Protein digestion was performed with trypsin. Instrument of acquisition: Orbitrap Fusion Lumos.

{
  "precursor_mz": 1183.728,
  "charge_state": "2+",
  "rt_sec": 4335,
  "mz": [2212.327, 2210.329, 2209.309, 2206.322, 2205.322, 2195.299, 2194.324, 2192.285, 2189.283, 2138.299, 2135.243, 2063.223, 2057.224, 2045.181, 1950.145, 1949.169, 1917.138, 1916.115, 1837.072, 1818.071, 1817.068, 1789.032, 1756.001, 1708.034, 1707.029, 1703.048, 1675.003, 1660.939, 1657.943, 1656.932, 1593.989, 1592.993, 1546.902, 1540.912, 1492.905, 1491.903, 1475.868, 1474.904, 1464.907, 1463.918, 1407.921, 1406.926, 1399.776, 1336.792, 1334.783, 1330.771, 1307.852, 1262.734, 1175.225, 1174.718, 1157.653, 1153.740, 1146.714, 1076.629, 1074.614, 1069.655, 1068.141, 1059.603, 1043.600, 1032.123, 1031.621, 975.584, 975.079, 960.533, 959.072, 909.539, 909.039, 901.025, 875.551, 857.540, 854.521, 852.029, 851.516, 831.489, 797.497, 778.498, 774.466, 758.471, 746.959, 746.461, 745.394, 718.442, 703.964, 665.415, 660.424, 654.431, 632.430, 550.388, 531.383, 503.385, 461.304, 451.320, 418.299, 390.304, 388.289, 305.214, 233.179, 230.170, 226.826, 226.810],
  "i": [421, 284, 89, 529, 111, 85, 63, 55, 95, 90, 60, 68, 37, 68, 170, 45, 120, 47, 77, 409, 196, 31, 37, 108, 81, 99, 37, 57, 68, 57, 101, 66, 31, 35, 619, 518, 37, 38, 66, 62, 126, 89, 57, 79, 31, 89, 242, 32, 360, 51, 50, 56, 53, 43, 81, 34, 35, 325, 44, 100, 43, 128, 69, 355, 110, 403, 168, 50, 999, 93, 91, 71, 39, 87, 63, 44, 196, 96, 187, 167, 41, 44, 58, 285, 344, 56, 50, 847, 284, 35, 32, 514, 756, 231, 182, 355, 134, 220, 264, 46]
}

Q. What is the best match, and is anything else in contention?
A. (tmtpro)-ILENGEVK(tmtpro)PLDVK(tmtpro) (confidence 99%)

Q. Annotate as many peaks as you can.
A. whole tag 305.214, a1 390.304, b1 418.299, y1 451.320, a2 503.385, b2 531.383, y2 550.388, a3 632.430, y6^2 654.431, b3 660.424, y3 665.415, y7^2 703.964, internal GEVK(tmtpro) 718.442, b8^2 746.461, b8^2 iso1 746.959, internal EVK(tmtpro)P 758.471, b4 774.466, y4 778.498, b5 831.489, b10^2 851.516, y5-H2O 857.540, y5 875.551, b11^2 909.039, y11-H2O^2 909.539, b6 960.533, y12^2 975.079, y12^2 iso1 975.584, b7 1059.603, prec-H2O^2 1174.718, y6 1307.852, y7 1406.926, y7 iso1 1407.921, b8 1491.903, b8 iso1 1492.905, y9 1592.993, y9 iso1 1593.989, y10 1707.029, y10 iso1 1708.034, b11 1817.068, y11-H2O 1818.071, y12 1949.169